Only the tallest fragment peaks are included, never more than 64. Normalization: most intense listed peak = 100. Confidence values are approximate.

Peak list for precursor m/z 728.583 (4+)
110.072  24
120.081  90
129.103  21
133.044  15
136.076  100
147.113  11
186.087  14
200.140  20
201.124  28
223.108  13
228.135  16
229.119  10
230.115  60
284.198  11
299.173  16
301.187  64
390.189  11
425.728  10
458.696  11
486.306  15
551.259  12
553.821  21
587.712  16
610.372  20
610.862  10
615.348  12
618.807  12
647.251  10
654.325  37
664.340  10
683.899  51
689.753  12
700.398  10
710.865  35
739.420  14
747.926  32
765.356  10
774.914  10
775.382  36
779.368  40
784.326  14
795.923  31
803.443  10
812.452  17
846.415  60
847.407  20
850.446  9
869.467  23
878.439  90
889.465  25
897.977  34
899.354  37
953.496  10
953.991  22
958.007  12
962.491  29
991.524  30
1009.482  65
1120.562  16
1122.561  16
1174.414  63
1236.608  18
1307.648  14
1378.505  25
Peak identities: 147.113 y1, 301.187 y3, 486.306 y5, 615.348 y6, 775.382 y7, 846.415 y8, 1009.482 y9, 1122.561 y10, 1236.608 y11, 618.807 y11++, 1307.648 y12, 654.325 y12++, 710.865 y13++, 795.923 y15++, 784.326 b6, 899.354 b7, 1174.414 b9, 587.712 b9++, 1378.505 b11, 689.753 b11++, 129.103 y1-H2O, 299.173 y6-H2O++, 223.108 a2, 186.087 internal AN, 200.140 internal NL-CO, 228.135 internal NL, 284.198 internal GLL, 120.081 Imm-F, 133.044 Imm-C(cam), 136.076 Imm-Y
Interpretation: YSDRFDDC(cam)DFGLLANLYAC(cam)EGKPGK
Confidence in the match: 99%
Other candidates: none
Formula: C127H187N33O42S2
Theoretical neutral mass: 2910.2953 Da
Matched intensity: 55%
Protein match: Ester hydrolase C11orf54 homolog (zgc:85789, Q6NWE0)
Position in protein: 149-173
Precursor neutral mass: 2910.303 Da
Order not fixed by the main ion series: Y1-D6, C8-D9, G21-K22, P23-G24

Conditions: The sample is from Danio rerio. Recorded for this sample: material: gastrointestinal tract. Peptides were generated by digestion with trypsin. Acquired on Q Exactive HF with HCD.